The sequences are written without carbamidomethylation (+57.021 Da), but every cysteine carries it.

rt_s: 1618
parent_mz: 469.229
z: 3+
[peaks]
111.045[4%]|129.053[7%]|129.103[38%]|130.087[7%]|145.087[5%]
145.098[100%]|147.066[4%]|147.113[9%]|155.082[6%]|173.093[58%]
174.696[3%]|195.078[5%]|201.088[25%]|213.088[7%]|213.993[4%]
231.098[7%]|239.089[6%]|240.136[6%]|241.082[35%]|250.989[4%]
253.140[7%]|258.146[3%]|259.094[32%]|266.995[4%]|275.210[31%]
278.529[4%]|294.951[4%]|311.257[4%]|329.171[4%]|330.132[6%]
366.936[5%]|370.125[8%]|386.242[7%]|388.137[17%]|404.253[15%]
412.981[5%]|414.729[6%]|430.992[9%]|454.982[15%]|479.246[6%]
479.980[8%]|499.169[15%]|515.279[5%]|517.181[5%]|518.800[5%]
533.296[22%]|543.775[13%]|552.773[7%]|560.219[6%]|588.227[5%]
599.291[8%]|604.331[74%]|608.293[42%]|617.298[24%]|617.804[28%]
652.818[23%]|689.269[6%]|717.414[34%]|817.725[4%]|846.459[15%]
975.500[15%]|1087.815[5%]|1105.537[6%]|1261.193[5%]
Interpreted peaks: a(2) = 145.098, y(5) = 604.331, b(2) = 173.093, y(10)-18(2+) = 608.293, y(1)-18 = 129.103, int EE-18 = 241.082, y(6) = 717.414, int EE = 259.094, y(2) = 275.210, y(10)(2+) M+1 = 617.804, int AE = 201.088, y(10)(2+) = 617.298, y(11)(2+) = 652.818, y(4) = 533.296, int EEE = 388.137, y(8) = 975.500, y(7) = 846.459, y(3) = 404.253, y(9)-18(2+) = 543.775, y(1) = 147.113, int EEE-18 = 370.125, y(3)-18 = 386.242, y(9)(2+) = 552.773, y(1)-17 = 130.087, int EE-28 = 231.098, int AEE = 330.132, b(2)-18 = 155.082, b(5) = 560.219, b(6) = 689.269, y(8)-18(2+) = 479.246, y(7)-18(2+) = 414.729, y(4)-18 = 515.279, int EEEE = 517.181, y(4)-18(2+) = 258.146
Possible identities:
#1 TAEEEELAEEKK	high
PTMs: none
Elemental formula: C58H96N14O26
Share of listed intensity explained: 81%
Bonds covered: 11 of 11
Organism: Homo sapiens
Measured neutral mass: 1404.665 Da

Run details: The sample was taken from Homo sapiens. enzyme=trypsin. The peptide ions were fragmented by HCD.